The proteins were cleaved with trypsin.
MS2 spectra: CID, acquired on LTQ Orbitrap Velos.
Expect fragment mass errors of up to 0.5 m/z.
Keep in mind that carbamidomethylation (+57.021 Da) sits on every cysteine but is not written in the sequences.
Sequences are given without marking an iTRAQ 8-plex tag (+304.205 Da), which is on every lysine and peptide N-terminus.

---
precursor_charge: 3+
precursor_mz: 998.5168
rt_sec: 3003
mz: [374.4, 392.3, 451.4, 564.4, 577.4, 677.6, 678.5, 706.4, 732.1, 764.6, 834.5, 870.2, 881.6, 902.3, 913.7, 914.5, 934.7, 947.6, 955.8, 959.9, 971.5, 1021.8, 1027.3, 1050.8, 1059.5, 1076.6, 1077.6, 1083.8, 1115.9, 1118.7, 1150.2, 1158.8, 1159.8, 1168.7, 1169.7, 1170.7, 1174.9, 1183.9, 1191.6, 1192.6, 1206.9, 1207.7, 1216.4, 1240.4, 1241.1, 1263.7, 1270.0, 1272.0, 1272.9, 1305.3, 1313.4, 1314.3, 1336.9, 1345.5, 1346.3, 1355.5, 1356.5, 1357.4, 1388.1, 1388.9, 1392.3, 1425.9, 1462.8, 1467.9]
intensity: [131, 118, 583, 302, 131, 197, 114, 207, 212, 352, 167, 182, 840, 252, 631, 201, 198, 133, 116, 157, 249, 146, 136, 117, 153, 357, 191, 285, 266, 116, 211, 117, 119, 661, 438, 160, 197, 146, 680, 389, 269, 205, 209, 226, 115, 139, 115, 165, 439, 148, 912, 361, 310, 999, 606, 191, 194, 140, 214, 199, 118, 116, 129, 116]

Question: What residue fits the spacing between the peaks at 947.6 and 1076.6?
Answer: The gap equals 129.0 and corresponds to glutamate (E), which has a residue mass of 129.0.

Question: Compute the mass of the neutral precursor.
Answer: (m/z − 1.00728) × 3 = 2992.529 Da.

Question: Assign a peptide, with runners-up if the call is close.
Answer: SGQEQIEDRDTM(ox)DFSGLSLIK
Conf.: secure, 99%

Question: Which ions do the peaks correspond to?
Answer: 392.3 [b1]; 451.4 [y1]; 564.4 [y2]; 577.4 [b3]; 677.6 [y3]; 678.5 [y3+i]; 706.4 [b4]; 732.1 [b10^2]; 764.6 [y4]; 834.5 [b5]; 902.3 [y13^2]; 913.7 [b13^2]; 934.7 [y6]; 947.6 [b6]; 1021.8 [y7]; 1076.6 [b7]; 1077.6 [b7+i]; 1115.9 [b17^2]; 1150.2 [b18-18^2]; 1168.7 [y8]; 1169.7 [y8+i]; 1191.6 [b8]; 1192.6 [b8+i]; 1272.0 [b20^2]; 1462.8 [b10]

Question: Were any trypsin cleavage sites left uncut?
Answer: 1, after R9.

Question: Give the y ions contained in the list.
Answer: y1, y2, y3, y4, y6, y7, y8 and y13.